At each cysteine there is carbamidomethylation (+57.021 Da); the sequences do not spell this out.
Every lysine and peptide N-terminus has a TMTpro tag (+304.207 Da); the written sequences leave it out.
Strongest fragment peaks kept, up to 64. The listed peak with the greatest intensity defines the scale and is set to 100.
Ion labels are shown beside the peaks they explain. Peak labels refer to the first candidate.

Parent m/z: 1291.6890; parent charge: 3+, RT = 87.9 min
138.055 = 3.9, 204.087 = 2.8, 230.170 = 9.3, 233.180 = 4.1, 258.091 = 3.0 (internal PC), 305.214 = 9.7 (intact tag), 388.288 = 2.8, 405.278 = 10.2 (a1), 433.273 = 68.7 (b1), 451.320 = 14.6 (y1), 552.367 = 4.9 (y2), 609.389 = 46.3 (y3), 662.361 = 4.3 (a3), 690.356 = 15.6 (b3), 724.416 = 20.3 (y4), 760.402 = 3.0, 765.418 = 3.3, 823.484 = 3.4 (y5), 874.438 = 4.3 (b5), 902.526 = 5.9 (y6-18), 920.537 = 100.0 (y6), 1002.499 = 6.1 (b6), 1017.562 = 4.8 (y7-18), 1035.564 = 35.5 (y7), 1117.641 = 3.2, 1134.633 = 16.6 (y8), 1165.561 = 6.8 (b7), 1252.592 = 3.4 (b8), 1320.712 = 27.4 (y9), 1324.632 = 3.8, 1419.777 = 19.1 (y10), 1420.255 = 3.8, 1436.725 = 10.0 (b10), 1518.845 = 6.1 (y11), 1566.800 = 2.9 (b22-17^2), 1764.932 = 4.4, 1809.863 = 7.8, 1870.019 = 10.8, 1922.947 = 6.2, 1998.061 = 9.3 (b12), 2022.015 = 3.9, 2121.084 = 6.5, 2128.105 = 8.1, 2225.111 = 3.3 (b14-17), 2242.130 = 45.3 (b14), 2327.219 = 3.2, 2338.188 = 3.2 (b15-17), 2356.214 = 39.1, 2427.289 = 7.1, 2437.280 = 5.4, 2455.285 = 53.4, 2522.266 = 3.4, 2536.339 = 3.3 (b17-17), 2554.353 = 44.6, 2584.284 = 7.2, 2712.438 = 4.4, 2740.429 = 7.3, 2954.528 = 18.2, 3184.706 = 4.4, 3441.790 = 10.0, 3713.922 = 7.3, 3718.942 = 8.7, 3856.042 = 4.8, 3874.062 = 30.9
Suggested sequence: QPCPSQYSAIKEEDLVVWVDPVDGTK, firm, 99%
Modifications: only the fixed ones; Precursor error: -0.9 ppm; Intensity explained: 60%; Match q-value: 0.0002; From protein: 3'(2'),5'-bisphosphate nucleotidase 1 (Bpnt1, Q9Z1N4); Measured neutral mass: 3872.045 Da

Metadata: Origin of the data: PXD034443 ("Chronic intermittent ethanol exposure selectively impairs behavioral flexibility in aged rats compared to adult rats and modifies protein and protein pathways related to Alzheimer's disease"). Organism(s): Rattus norvegicus. Sample details: material: hippocampus; time: young adult (8 weeks old at start); tmt mix: ethanol gavage and water gavage rats; fraction: 22. For digestion, trypsin was used. Mass spectrometer: Q Exactive HF.